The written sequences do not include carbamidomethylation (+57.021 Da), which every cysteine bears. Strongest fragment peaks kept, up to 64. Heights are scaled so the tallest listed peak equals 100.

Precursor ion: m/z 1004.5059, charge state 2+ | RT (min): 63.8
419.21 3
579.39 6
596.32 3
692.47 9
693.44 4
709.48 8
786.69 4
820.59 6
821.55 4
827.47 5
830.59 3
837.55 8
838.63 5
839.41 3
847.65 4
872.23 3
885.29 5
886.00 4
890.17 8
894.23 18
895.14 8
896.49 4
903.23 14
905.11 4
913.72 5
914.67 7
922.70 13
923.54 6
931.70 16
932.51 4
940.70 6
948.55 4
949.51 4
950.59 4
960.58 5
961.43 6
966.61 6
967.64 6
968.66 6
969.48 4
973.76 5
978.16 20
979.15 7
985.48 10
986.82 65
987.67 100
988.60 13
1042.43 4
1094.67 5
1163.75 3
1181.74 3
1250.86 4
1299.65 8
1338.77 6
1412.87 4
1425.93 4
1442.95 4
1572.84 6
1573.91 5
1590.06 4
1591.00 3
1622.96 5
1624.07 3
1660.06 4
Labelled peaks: 419.21 (y4), 579.39 (b5-NH3), 596.32 (b5), 692.47 (b6-NH3), 693.44 (b6-NH3 M+1), 709.48 (b6), 820.59 (b7-NH3), 821.55 (b7-NH3 M+1), 827.47 (y8), 837.55 (b7), 838.63 (b7 M+1), 890.17 (y16++), 894.23 (b16-H2O++), 896.49 (y9-H2O), 903.23 (b16++), 922.70 (b17-H2O++), 931.70 (b17++ or y17-H2O++), 940.70 (y17++), 948.55 (b8-H2O), 966.61 (b8), 1042.43 (y10), 1094.67 (b9), 1163.75 (b10-H2O), 1181.74 (b10), 1250.86 (b11-H2O), 1299.65 (y12), 1338.77 (b12-NH3), 1442.95 (b13), 1572.84 (b14-NH3), 1573.91 (b14-NH3 M+1), 1622.96 (y15), 1624.07 (y15 M+1)
Best hit: QTRPILKEQSSSSFSQGQ
P(correct): 99%
Monoisotopic mass: 2007.0021 Da | Precursor error: -2.4 ppm | Intensity explained: 38% | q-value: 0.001 | Organism: Homo sapiens | Measured neutral mass: 2006.997 Da | Stretches of unproven order: P4-I5, S15-Q16, G17-Q18

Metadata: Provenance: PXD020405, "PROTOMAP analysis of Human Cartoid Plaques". The sample was sourced from Homo sapiens. Recorded for this sample: material: carotid atherosclerotic plaque tissue; clinical group: carotid atherosclerosis; method: SDS-PAGE in-gel tryptic digest, label-free LC-MS/MS; fraction: gel band 16. Proteolysis: trypsin. Fragmentation mode: CID. The fragment scans are low resolution (about ±0.5 m/z).